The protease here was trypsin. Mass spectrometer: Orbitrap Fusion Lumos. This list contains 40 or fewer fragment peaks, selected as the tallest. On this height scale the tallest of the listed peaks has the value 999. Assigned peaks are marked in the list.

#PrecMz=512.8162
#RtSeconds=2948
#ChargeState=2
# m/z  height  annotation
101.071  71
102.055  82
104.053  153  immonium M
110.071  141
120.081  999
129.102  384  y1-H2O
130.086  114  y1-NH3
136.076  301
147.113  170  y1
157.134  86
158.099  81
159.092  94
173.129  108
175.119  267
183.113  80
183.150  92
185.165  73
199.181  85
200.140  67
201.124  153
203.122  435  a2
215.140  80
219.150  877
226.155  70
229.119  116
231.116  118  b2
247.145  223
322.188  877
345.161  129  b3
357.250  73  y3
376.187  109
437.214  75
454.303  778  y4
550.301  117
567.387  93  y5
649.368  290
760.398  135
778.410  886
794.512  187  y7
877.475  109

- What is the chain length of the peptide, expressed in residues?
  It contains 9 residues.

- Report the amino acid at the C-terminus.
  Lysine, K.

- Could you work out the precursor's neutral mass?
  Neutral mass = 2 × (m/z − 1.00728) = 1023.618 Da.

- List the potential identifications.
  MVNLLPPLK
Posterior probability: 99%
Also possible: n/a

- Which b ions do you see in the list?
  b2 and b3.

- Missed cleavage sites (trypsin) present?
  None were missed.

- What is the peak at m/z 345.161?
  That's b3 at m/z 345.161, in other words the first 3 residues (MVN), charge 1+.